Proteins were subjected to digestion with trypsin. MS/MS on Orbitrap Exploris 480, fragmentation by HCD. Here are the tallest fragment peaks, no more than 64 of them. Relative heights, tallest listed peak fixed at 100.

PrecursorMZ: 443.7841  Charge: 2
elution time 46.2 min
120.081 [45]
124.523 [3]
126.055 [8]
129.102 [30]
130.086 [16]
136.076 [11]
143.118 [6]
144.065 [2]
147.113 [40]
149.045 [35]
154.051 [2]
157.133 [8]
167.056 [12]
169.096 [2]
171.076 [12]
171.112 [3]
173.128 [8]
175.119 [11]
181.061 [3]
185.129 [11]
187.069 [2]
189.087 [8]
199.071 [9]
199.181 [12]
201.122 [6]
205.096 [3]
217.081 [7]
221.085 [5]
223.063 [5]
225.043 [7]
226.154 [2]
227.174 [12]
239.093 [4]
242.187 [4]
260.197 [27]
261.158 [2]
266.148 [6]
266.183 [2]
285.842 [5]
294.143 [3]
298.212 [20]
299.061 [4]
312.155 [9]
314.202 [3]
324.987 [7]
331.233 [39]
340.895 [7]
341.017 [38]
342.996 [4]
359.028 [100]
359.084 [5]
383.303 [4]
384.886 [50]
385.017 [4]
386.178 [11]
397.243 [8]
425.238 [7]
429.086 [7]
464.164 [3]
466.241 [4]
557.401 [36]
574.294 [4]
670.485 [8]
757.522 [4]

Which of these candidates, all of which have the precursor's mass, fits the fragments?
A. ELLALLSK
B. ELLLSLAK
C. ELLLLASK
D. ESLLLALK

D - ESLLLALK.

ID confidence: confident, 99%
Identified fragments:
y1	147.113
y2	260.197
y3	331.233
y5	557.401
y6	670.485
y7	757.522
b2	217.081
y1-H2O	129.102
y1-NH3	130.086
y2-H2O	242.187
b2-H2O	199.071
b3-H2O	312.155
b4-H2O	425.238
a2	189.087
internal-LLA	298.212